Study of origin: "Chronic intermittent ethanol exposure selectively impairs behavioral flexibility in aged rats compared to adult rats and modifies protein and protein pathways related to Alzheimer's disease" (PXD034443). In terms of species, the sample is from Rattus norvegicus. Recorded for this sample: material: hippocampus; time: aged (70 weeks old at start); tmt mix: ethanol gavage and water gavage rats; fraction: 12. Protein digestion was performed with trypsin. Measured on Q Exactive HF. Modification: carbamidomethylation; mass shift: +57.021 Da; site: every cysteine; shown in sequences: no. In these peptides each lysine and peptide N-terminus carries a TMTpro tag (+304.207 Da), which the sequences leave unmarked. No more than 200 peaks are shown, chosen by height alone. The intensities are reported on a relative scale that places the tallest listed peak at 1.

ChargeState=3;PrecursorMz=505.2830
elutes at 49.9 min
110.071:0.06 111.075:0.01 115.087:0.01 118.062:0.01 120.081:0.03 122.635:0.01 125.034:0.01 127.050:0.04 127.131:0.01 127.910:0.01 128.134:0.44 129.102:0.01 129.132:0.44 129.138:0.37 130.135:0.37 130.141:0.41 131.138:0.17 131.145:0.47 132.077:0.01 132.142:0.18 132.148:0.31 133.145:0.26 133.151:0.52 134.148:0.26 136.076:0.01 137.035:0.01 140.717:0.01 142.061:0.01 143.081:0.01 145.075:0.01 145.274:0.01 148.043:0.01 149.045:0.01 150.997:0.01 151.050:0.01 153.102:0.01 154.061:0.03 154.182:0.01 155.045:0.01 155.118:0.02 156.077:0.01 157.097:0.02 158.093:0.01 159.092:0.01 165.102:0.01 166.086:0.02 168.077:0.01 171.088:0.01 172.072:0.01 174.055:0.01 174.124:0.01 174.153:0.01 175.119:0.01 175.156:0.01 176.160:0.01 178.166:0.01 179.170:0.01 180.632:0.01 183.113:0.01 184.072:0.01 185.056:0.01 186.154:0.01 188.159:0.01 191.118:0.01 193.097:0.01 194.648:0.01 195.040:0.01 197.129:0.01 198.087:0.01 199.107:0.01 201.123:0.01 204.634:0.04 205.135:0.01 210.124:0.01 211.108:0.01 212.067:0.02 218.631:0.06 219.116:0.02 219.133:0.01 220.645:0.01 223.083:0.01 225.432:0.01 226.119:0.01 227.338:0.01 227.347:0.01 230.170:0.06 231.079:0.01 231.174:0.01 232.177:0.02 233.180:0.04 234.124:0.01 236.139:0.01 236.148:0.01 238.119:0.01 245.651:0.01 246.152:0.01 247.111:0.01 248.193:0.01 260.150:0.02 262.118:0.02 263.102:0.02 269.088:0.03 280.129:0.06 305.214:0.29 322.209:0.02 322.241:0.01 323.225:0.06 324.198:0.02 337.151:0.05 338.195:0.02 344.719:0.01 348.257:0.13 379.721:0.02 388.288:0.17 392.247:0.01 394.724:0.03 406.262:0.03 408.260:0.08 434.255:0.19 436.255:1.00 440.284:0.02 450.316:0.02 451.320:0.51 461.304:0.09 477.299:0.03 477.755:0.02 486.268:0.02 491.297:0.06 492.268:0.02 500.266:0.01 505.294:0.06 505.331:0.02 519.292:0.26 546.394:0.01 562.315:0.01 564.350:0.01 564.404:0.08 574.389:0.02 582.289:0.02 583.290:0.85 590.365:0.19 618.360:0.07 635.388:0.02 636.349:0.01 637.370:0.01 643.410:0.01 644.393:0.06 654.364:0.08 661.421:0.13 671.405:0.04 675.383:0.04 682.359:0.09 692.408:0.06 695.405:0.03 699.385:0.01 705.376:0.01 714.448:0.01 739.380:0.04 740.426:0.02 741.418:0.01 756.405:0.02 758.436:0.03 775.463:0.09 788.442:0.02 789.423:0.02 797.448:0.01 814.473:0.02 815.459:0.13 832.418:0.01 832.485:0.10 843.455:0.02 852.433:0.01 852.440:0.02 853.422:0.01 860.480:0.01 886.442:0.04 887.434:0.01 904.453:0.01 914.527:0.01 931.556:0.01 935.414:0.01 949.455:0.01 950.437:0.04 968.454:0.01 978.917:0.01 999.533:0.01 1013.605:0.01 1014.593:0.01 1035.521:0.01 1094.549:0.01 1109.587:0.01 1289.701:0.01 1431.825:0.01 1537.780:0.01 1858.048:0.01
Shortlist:
* MM[Oxidation]VGNN[Ammonia-loss]LK [75%]
* anything else [25%]
Peaks accounted for: b1+ 436.255 | b2+ 583.290 | tag reporter 133.151 | y1+ 451.320 | tag reporter 131.145 | tag reporter 128.134 | tag reporter 129.132 | tag reporter 130.141 | tag reporter 129.138 | tag reporter 130.135 | tag reporter 132.148 | whole tag 305.214 | tag reporter 133.145 | tag reporter 134.148 | b2-CH4SO+ 519.292 | tag reporter 132.142 | tag reporter 131.138 | y5-NH3+ 815.459 | y3+ 661.421 | y5+ 832.485 | b3+ 682.359 | y4+ 775.463 | y2+ 564.404 | a1+ 408.260 | a3+ 654.364 | b3-CH4SO+ 618.360 | y3-NH3+ 644.393 | b4-CH4SO+ 675.383 | b6+ 950.437 | b4+ 739.380 | b6-CH4SO+ 886.442 | int GNN[Ammonia-loss] 269.088 | y4-NH3+ 758.436 | int NN[Ammonia-loss] 212.067 | b5-CH4SO+ 789.423 | int VG 157.097 | int M[Oxidation]V-CO 219.116 | y4-NH3++ 379.721 | y6-NH3+ 914.527 | int GN 172.072 | y2-H2O+ 546.394 | y6+ 931.556 | y3-H2O+ 643.410 | int N[Ammonia-loss]L-CO 183.113 | int M[Oxidation]V 247.111 | b5+ 853.422 | y7-CH4SO+ 1014.593 | int NN[Ammonia-loss]-CO 184.072 | tag reporter 127.131 | int N[Ammonia-loss]L 211.108 | int VG-CO 129.102